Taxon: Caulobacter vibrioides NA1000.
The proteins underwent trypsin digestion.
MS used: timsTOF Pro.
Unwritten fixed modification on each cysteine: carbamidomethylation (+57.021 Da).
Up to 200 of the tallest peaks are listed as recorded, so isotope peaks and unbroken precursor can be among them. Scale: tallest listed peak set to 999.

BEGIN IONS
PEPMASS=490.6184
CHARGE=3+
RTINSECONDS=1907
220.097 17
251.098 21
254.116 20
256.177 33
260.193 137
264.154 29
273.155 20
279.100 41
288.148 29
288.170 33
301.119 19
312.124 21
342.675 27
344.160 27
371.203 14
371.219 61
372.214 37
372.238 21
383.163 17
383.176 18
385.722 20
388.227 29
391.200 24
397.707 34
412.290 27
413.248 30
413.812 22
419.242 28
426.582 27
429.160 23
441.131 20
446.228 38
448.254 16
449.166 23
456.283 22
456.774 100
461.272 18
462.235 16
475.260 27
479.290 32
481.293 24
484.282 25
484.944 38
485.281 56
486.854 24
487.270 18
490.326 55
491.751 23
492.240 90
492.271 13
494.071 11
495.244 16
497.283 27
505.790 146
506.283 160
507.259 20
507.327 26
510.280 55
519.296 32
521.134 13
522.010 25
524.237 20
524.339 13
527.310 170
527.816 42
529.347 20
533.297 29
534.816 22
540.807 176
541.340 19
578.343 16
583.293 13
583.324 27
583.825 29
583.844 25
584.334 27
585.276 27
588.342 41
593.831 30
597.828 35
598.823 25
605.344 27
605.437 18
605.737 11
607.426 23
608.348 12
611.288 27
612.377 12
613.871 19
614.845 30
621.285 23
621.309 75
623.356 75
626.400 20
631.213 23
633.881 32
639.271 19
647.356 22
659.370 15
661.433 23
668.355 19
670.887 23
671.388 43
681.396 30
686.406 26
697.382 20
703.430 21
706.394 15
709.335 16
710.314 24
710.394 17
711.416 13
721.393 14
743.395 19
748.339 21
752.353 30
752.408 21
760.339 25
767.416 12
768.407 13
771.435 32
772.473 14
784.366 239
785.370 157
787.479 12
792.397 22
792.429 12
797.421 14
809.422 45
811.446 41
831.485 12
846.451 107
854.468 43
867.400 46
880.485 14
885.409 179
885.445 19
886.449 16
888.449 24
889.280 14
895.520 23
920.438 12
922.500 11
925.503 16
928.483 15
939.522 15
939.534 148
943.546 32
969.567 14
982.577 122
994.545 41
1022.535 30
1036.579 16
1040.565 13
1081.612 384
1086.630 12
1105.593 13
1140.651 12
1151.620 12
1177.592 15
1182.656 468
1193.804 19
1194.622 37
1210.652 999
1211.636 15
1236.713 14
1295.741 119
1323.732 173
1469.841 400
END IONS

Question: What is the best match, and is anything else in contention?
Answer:
1. RVDRLEGLAAEIK, confident

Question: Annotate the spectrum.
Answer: b2 (256.177), y2 (260.193), b4++ (264.154), b3 (371.203), y3-NH3 (372.214), b8-H2O++ (461.272), precursor-NH3+++ (484.944), precursor-NH3+++ isotope (485.281), b9-NH3++ (497.283), b9++ (505.790), b4-NH3 (510.280), b4 (527.310), b5-NH3 (623.356), b6-NH3 (752.408), b7-NH3 (809.422), b8-NH3 (922.500), b8 (939.534), y9 (943.546), b10 (1081.612), a11 (1182.656), b11 (1210.652), y12-H2O (1295.741), b12 (1323.732), precursor (1469.841)

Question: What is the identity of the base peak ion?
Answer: The peak at m/z 1210.652 belongs to b11, i.e. the first 11 residues (RVDRLEGLAAE), charge 1+.

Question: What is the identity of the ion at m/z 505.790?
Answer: The identity of the m/z 505.790 peak is b9++: the first 9 residues (RVDRLEGLA), charge 2+.

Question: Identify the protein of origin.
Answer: Ketoacyl reductase hetN (hetN, A0A0H3C620), residues 36 to 48.

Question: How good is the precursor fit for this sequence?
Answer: Against the calculated m/z of 490.6193, the error is -1.9 ppm.